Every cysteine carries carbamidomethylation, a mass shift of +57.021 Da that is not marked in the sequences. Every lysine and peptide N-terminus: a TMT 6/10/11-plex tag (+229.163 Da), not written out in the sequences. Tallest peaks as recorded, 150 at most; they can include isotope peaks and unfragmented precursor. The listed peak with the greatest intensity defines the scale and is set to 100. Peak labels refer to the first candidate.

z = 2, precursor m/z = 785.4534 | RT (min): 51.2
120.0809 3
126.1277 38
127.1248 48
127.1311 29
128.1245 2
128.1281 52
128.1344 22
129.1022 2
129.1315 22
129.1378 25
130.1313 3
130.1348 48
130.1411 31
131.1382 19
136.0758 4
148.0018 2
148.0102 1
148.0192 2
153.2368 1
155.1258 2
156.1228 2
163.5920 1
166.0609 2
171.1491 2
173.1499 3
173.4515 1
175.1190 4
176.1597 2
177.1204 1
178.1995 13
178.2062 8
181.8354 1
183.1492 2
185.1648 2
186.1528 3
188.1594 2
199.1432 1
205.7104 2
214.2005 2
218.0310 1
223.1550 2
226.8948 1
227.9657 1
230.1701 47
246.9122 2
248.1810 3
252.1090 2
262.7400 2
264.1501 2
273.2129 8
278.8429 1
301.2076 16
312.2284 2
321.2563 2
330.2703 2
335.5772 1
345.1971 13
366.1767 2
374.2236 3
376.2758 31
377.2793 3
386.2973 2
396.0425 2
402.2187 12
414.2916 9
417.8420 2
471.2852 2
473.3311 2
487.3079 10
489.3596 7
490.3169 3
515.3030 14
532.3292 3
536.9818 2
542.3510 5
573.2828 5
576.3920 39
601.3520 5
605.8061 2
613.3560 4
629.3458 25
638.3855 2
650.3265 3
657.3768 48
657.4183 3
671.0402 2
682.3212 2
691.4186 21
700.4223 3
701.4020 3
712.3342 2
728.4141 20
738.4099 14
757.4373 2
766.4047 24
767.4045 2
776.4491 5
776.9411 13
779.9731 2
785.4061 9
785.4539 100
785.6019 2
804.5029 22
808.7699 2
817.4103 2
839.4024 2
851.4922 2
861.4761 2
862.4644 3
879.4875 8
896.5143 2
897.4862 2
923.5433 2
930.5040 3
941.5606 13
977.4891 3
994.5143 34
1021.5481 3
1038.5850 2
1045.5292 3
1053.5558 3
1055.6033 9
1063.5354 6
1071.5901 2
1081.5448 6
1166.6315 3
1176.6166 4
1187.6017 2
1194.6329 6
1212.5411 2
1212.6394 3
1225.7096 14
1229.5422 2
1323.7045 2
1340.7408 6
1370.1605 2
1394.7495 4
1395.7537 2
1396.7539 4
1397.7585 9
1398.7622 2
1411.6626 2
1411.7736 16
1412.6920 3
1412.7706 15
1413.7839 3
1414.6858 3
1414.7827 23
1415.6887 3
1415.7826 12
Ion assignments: 126.13 tag reporter, 127.12 tag reporter, 127.13 tag reporter, 128.12 tag reporter, 128.13 tag reporter, 128.13 tag reporter, 129.13 tag reporter, 129.14 tag reporter, 130.13 tag reporter, 130.13 tag reporter, 130.14 tag reporter, 131.14 tag reporter, 230.17 whole tag, 252.11 internal NH, 345.20 b1+, 366.18 internal HLD, 374.22 a2+, 376.28 y1+, 377.28 y1+ isotope, 402.22 b2+, 471.29 y6++, 487.31 a3+, 489.36 y2+, 515.30 b3+, 576.39 y3+, 601.35 a4+, 613.36 y9++, 629.35 b4+, 691.42 y4+, 738.41 a5+, 766.40 b5+, 767.40 b5+ isotope, 776.45 p-H2O++, 776.94 p-NH3++, 785.45 p++, 804.50 y5+, 851.49 a6+, 861.48 b6-H2O+, 862.46 b6-NH3+, 879.49 b6+, 923.54 y6-H2O+, 941.56 y6+, 977.49 b7-NH3+, 994.51 b7+, 1038.59 y7-NH3+, 1053.56 a8+, 1055.60 y7+, 1063.54 b8-H2O+, 1081.54 b8+, 1166.63 a9+, 1176.62 b9-H2O+, 1194.63 b9+, 1225.71 y9+
ID: DGLNHLDSLK (0.99)
Modified residues: only the fixed ones
Molecular formula: C63[13C]8H118N16[15N]2O21
Bond coverage: 9 of 9
Termini: one end was not made by the enzyme

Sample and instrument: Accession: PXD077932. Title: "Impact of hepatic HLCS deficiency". Taxon: Mus musculus. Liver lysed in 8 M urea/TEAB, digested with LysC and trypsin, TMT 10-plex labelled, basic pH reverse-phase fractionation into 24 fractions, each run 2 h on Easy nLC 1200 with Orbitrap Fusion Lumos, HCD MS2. Experimental condition: run type: fraction series; material: liver; genotype: Hlcs floxed; time: 24 h fasted; tmt mix: eGFP-injected control and iCre-injected Hlcs liver knockout; fraction: 3. The protein sample was treated with trypsin for digestion. Instrument: Orbitrap Fusion Lumos (fragmentation by HCD).